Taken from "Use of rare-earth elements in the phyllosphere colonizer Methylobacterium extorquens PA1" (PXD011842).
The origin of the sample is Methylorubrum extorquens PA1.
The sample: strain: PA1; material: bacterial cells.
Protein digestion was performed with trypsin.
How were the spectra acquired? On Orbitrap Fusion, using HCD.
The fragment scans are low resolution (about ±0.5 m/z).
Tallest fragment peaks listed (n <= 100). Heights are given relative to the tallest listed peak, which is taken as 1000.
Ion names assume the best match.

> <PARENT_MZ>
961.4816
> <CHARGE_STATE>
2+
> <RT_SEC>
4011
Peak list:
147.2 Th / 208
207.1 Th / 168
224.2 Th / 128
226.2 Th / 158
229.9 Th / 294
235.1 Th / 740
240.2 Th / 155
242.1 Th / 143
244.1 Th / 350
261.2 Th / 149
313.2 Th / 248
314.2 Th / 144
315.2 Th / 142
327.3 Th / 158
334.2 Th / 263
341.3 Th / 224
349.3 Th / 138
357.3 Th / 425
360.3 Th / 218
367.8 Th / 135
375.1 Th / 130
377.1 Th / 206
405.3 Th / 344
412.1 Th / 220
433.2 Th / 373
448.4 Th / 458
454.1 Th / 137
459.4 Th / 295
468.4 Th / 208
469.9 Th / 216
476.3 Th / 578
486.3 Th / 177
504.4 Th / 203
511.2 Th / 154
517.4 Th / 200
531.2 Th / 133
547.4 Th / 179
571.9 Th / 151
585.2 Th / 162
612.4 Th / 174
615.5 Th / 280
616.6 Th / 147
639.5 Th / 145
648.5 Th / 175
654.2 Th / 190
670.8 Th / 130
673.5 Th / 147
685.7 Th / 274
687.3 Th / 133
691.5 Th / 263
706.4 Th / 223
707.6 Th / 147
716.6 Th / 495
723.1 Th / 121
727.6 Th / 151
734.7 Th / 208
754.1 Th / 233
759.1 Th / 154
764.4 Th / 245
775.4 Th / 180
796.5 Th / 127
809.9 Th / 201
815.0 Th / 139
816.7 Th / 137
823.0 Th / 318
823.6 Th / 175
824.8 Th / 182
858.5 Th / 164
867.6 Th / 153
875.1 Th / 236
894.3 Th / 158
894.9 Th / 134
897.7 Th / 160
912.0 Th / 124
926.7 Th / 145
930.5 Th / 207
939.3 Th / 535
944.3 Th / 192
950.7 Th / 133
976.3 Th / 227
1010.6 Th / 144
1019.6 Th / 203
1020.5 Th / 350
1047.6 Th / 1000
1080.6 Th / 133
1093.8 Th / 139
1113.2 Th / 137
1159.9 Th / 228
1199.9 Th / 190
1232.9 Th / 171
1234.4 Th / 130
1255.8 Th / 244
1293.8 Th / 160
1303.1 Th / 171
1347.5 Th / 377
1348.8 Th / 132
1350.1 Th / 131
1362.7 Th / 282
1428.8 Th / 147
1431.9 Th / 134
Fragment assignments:
147.2 y1
357.3 y3
486.3 y4
1047.6 y9
1347.5 y12
235.1 b2
334.2 b3
405.3 b4
476.3 b5
207.1 a2
448.4 a5
547.4 a6
Candidates:
#1 AYVAAVDGQPTDTFEPLK [0.98]
Calculated monoisotopic mass: 1920.9469 Da
Precursor mass error: +0.9 ppm
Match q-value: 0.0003
Precursor neutral mass: 1920.949 Da